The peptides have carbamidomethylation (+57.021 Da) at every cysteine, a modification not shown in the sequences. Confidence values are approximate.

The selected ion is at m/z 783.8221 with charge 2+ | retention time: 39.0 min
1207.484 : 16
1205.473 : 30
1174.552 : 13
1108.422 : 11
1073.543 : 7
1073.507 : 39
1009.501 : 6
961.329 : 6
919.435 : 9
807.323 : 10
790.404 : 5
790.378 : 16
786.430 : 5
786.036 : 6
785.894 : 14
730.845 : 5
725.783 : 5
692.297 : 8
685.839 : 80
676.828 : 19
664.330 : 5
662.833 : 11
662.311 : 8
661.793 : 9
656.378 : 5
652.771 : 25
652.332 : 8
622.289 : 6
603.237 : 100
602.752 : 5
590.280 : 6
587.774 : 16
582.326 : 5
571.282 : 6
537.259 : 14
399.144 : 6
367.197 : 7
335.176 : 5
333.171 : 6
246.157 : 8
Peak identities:
246.157 → y2 +AR
692.297 → y6
807.323 → y7 +N(+0.98)
1108.422 → y10 +GDE
1205.473 → y11 +P
603.237 → y11^2
652.771 → y12^2 +V
Sequences that fit: {"FDVPGDEN(+0.98)AEMDAR": "85%", "none of these": "15%"}
PTMs: deamidation on N8; Formula: C64H95N17O27S; Precursor error: -0.5 ppm; Matched intensity: 34%; Backbone bonds with an ion: 6 of 13; Protein: Ras GTPase-activating-like protein IQGAP1 (IQGAP1, P46940); Location: 1369-1382; Order taken from the database: F1-D2, G5-E7, A9-D12, A13-R14

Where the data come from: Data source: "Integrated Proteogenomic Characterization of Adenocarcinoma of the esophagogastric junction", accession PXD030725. The biological source of the sample is Homo sapiens. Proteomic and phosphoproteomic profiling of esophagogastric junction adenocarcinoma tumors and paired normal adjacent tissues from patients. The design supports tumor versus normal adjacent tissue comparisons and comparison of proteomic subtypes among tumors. The sample: material: esophagogastric junction tissue. Protein digestion was performed with trypsin. Instrument = autoflex.